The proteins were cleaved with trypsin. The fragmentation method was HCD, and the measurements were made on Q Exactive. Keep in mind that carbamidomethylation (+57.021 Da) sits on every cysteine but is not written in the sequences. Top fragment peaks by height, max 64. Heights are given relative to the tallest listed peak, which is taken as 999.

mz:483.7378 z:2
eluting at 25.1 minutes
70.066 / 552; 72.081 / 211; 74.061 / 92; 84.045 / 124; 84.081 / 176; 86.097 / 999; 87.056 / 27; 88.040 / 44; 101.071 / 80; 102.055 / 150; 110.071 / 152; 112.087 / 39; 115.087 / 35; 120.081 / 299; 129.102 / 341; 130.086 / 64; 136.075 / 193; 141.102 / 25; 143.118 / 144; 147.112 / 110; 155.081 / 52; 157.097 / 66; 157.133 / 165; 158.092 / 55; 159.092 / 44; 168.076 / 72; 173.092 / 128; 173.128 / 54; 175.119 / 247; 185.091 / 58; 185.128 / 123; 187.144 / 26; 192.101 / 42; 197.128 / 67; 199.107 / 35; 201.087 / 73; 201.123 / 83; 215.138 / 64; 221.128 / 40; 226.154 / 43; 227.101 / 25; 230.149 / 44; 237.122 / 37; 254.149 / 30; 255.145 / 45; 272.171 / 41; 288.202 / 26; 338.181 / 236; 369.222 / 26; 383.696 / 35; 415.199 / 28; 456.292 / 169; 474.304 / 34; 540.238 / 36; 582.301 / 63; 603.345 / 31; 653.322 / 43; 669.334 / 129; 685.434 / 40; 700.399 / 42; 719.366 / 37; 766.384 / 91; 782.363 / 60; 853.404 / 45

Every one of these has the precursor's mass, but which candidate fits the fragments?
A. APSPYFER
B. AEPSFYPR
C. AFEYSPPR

Answer B: AEPSFYPR. Ion types: b and y; matched: 1 for A, 7 for B and 3 for C.

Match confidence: high, 98%
Fragment assignments: 70.066 [P immonium] | 84.045 [E-H2O immonium] | 102.055 [E immonium] | 112.087 [R-NH3 immonium] | 120.081 [F immonium] | 136.075 [Y immonium] | 158.092 [y_1-NH3+] | 173.092 [a_2+] | 175.119 [y_1+] | 201.087 [b_2+] | 255.145 [y_2-NH3+] | 272.171 [y_2+] | 383.696 [y_6++] | 582.301 [y_4+] | 669.334 [y_5+] | 766.384 [y_6+]
Probable second peptide in the scan: LAELSDYR, charge 2, m/z 483.75; its peaks: 185.128 [b_2+] | 338.181 [y_2+] | 540.238 [y_4+] | 653.322 [y_5+] | 782.363 [y_6+] | 853.404 [y_7+]